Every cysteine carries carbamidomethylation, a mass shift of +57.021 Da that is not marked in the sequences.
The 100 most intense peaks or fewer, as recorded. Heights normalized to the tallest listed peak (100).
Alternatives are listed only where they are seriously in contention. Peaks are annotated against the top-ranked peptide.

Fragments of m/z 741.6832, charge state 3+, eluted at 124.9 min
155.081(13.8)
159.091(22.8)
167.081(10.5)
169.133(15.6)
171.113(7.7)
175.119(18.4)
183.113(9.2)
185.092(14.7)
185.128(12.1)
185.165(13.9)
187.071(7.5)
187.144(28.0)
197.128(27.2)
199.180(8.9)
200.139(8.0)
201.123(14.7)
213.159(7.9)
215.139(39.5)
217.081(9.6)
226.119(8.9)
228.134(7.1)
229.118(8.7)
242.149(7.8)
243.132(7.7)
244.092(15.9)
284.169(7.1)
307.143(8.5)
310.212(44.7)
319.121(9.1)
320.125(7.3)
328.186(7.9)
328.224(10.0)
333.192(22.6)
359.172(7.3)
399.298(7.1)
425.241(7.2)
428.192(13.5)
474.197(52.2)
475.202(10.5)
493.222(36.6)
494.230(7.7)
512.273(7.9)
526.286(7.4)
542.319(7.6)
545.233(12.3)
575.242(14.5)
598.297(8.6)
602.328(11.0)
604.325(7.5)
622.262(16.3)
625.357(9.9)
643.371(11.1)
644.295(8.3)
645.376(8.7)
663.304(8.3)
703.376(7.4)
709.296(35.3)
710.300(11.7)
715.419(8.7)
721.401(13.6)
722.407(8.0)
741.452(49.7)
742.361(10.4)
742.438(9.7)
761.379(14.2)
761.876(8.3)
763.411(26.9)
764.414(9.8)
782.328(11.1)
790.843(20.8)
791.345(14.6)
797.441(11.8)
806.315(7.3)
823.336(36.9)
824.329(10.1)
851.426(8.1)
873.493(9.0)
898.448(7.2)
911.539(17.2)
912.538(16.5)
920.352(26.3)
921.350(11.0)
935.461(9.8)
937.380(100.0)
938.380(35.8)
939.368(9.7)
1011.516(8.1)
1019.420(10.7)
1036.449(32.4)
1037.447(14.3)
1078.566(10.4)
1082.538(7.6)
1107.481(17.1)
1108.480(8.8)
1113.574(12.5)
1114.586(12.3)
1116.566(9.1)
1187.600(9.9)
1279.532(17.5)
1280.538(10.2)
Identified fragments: 333.192 = y2, 493.222 = y3, 622.262 = y4, 709.296 = y5, 823.336 = y6, 937.380 = y7, 1036.449 = y8, 1107.481 = y9, 1279.532 = y11, 790.843 = y14^2+, 215.139 = b2, 328.224 = b3, 542.319 = b5, 643.371 = b6, 797.441 = b8, 1116.566 = b11, 1187.600 = b12, 806.315 = y6-NH3, 920.352 = y7-NH3, 1019.420 = y8-NH3, 782.328 = y14-NH3^2+, 197.128 = b2-H2O, 310.212 = b3-H2O, 625.357 = b6-H2O, 187.144 = a2, 155.081 = PG internal, 171.113 = AV internal, 185.165 = IV-CO internal, 187.071 = DA internal, 213.159 = IV internal, 217.081 = DT internal, 244.092 = GDA internal, 320.125 = FGD internal, 328.186 = IVD internal, 359.172 = PGFG internal, 474.197 = PGFGD internal, 545.233 = PGFGDA internal, 159.091 = Imm-W, 475.202 = PGFGD internal isotope, 494.230 = y3 isotope, 710.300 = y5 isotope, 791.345 = y14^2+ isotope, 921.350 = y7-NH3 isotope, 938.380 = y7 isotope, 1037.447 = y8 isotope, 1108.480 = y9 isotope, 1280.538 = y11 isotope
Leading candidate: LTIVDTPGFGDAVNNSECWK
Reliability: secure
Mods: only the fixed ones
Chemical formula: C97H147N25O33S
Explained intensity: 61%
Backbone bonds with an ion: 14 of 19

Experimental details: The sample material stems from Mus musculus. The proteins underwent trypsin digestion. Run on Q Exactive Plus, fragmented with HCD.